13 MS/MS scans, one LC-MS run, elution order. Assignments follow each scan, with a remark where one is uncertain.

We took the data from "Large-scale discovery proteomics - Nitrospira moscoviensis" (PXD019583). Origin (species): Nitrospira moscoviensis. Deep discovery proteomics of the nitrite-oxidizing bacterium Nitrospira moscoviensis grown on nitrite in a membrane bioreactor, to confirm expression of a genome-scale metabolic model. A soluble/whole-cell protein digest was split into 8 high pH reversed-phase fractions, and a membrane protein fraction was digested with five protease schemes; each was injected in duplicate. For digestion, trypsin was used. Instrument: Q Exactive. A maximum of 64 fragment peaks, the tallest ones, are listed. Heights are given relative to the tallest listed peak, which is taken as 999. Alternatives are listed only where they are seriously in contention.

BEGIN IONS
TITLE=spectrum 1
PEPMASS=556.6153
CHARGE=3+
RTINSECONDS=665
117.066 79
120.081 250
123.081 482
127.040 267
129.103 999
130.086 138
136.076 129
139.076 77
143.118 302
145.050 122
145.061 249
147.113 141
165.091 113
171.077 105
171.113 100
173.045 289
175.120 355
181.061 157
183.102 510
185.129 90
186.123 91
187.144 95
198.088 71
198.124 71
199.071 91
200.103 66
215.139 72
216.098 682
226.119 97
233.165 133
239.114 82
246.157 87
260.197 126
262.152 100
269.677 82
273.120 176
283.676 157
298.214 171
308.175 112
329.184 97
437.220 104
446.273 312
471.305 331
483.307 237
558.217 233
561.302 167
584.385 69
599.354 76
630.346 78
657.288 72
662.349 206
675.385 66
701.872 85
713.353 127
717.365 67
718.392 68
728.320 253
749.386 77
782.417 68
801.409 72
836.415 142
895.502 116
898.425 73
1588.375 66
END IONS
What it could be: unidentified

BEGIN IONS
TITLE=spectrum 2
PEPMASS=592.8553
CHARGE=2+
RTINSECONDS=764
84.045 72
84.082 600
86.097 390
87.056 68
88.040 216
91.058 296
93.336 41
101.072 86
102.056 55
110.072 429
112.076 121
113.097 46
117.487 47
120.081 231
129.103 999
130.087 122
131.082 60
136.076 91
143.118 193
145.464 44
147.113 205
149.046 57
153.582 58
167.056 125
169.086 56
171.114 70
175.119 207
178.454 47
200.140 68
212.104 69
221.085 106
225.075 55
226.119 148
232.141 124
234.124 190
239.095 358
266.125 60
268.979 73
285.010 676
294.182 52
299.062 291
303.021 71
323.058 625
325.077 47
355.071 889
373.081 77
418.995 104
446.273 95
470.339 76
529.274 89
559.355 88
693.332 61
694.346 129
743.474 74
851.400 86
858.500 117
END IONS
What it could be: unidentified

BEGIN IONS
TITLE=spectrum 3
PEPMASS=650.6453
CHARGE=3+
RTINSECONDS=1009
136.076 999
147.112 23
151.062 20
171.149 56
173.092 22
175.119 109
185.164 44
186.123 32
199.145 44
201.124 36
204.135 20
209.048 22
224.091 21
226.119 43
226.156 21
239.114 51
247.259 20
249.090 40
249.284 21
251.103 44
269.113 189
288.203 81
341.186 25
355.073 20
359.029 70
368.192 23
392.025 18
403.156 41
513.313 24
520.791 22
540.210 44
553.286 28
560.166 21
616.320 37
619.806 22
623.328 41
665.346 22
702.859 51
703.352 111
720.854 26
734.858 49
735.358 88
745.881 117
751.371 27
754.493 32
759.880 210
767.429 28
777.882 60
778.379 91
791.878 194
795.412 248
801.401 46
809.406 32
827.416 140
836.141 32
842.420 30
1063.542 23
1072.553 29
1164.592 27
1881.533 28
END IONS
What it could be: none found

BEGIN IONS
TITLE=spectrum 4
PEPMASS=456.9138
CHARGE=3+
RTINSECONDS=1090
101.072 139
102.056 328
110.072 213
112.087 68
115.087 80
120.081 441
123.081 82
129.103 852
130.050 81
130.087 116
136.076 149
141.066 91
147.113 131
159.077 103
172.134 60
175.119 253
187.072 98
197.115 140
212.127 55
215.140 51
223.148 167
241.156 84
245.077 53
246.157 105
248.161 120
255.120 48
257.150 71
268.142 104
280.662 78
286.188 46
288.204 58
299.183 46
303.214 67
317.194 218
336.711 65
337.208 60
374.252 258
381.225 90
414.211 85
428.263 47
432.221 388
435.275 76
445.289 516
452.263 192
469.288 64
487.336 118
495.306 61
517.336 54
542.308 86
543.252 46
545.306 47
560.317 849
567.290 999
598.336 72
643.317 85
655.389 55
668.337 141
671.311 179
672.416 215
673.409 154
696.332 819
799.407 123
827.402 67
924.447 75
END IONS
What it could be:
#1 (pyro)-QRLADELDAARK, probability 99%
What each peak is: 101.072 [Imm-Q]; 102.056 [Imm-E]; 112.087 [Imm-R-NH3]; 129.103 [y1-H2O]; 130.087 [y1-NH3]; 147.113 [y1]; 159.077 [internal-AD-CO]; 187.072 [internal-AD]; 223.148 [y4²⁺]; 245.077 [internal-DE]; 268.142 [b2]; 280.662 [y5²⁺]; 286.188 [y2-NH3]; 299.183 [internal-AAR]; 303.214 [y2]; 337.208 [y6²⁺]; 374.252 [y3]; 381.225 [b3]; 414.211 [internal-DAAR]; 428.263 [y4-NH3]; 445.289 [y4]; 452.263 [b4]; 542.308 [y5-H2O]; 560.317 [y5]; 567.290 [b5]; 655.389 [y6-H2O]; 668.337 [a6]; 696.332 [b6]; 924.447 [b8]

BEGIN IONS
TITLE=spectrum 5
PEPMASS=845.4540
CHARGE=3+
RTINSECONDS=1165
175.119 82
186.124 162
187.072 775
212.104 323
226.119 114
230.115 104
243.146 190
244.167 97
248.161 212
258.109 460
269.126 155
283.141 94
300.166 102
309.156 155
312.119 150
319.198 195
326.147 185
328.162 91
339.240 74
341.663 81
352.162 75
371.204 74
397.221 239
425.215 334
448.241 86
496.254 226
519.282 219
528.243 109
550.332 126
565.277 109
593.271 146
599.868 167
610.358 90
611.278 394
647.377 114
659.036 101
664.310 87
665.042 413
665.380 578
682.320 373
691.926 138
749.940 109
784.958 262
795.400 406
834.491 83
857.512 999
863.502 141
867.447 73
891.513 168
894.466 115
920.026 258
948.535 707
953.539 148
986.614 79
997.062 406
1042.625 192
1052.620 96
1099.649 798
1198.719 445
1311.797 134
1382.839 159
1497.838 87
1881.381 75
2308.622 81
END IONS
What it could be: none found

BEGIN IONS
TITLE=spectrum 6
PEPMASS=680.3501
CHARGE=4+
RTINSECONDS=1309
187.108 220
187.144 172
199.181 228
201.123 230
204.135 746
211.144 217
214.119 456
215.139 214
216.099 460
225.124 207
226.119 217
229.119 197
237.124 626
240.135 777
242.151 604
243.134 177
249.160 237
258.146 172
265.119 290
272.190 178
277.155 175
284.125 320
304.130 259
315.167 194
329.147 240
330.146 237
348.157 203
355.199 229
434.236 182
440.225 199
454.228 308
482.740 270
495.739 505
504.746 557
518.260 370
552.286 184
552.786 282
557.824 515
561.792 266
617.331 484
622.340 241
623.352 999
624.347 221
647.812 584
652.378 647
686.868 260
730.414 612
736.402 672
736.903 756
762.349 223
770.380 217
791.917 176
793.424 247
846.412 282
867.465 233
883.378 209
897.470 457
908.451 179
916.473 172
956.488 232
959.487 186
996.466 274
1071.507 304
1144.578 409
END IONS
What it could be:
#1 (ac)-M(ox)TTYLEKPADVKETWHLVNAEGK, probability 80%
#2 M(ox)TTYLEK(ac)PADVKETWHLVNAEGK, probability 10%
What each peak is (first sequence): 187.108 [y2-NH3]; 204.135 [y2]; 315.167 [y3-H2O]; 434.236 [y8²⁺]; 518.260 [y5]; 617.331 [y6]; 730.414 [y7]; 867.465 [y8]; 897.470 [y16²⁺]

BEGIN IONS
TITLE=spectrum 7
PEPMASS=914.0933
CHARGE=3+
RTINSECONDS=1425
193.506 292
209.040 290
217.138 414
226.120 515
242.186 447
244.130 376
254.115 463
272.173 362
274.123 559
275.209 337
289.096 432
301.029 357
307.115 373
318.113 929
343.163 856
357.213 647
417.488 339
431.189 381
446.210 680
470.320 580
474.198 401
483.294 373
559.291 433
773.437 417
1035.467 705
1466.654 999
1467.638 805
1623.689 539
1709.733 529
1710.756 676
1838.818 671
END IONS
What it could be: unassigned

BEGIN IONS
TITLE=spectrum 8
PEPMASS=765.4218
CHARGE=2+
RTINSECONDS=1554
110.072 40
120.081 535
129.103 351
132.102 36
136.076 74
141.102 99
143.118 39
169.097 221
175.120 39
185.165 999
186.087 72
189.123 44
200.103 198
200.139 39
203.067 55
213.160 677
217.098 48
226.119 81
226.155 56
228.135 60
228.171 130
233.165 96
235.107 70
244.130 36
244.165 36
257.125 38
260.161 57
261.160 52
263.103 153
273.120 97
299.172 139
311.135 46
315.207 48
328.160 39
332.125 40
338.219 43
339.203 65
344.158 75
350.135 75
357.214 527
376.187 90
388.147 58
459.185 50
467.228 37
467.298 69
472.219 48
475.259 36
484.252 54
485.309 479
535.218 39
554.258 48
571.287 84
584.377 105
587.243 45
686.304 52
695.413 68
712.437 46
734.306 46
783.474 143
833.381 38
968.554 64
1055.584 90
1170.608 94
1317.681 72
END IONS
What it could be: not identified

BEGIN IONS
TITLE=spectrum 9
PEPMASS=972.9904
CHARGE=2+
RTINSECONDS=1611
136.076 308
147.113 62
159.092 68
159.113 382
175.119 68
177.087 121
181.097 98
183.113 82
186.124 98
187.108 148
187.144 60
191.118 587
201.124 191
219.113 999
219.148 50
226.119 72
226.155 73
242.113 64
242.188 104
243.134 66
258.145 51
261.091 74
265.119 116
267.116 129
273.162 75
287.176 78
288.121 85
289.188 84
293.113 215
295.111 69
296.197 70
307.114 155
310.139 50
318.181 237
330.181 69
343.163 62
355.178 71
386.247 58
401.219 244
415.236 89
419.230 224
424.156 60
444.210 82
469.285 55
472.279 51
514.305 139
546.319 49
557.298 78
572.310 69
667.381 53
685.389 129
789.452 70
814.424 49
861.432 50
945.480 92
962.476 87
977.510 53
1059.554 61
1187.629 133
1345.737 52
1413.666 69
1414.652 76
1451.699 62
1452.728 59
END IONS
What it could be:
#1 AFVTLKEGEKLEMYESA, probability 90%
What each peak is: 136.076 [Imm-Y]; 177.087 [y2]; 183.113 [internal-VT-H2O]; 191.118 [a2]; 201.124 [internal-VT]; 219.113 [b2]; 242.188 [internal-LK]; 243.134 [internal-LE]; 258.145 [internal-KE]; 261.091 [internal-EM]; 265.119 [internal-YE-CO]; 267.116 [internal-MY-CO]; 288.121 [y3-H2O]; 293.113 [internal-YE]; 295.111 [internal-MY]; 318.181 [b3]; 401.219 [b4-H2O]; 419.230 [b4]; 424.156 [internal-EMY]; 444.210 [internal-KEGE]; 472.279 [internal-TLKE]; 514.305 [b5-H2O]; 789.452 [b7]; 1345.737 [b12]; 1413.666 [y12]

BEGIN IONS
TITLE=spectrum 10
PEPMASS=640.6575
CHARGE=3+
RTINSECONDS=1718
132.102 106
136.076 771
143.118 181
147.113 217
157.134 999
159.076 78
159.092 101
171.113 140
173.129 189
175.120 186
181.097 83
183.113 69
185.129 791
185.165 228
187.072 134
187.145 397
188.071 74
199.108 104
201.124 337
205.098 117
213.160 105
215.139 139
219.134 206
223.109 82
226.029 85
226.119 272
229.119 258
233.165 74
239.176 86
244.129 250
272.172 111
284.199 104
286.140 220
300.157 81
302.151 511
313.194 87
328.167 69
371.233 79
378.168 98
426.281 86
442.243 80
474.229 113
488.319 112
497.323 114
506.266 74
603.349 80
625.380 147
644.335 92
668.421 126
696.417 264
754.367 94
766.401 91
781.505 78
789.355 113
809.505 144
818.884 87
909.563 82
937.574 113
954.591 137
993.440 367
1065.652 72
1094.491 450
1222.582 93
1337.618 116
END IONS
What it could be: no reliable match

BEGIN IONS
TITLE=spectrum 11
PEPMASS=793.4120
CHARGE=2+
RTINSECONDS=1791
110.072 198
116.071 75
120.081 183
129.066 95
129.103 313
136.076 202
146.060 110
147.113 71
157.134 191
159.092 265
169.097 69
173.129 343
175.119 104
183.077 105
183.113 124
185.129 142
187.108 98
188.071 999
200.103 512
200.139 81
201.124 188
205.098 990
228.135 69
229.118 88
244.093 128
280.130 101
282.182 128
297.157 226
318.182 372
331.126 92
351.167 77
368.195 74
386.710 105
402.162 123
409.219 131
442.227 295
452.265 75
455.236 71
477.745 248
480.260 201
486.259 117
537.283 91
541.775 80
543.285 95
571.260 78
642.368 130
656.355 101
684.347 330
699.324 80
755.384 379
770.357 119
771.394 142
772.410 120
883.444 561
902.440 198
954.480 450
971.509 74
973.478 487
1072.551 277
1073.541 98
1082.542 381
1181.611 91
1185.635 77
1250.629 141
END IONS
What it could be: no confident match

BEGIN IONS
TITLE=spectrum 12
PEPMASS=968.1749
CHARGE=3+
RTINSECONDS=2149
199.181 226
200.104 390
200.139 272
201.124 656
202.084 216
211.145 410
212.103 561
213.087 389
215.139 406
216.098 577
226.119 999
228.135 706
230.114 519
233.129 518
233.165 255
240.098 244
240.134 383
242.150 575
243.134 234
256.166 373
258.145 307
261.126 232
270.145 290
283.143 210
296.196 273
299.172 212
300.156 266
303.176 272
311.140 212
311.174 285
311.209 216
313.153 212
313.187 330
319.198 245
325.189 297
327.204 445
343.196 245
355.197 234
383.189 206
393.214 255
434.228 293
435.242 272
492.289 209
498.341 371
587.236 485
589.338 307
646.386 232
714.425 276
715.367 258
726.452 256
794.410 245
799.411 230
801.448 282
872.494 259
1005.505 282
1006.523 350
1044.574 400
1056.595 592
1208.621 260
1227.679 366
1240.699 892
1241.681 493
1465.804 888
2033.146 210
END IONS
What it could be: not identified

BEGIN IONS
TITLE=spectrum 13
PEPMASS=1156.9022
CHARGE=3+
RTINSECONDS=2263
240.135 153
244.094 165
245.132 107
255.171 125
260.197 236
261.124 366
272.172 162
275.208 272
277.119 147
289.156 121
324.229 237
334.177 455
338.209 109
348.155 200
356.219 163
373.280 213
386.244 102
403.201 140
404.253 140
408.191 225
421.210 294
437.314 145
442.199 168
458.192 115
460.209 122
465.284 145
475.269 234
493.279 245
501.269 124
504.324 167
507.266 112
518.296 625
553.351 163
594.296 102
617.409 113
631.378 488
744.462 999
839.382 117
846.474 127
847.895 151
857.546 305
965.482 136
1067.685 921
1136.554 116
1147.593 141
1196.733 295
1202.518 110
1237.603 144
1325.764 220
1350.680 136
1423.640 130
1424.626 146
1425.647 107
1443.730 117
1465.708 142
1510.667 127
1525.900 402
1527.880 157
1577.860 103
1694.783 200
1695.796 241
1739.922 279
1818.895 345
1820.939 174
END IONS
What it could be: unassigned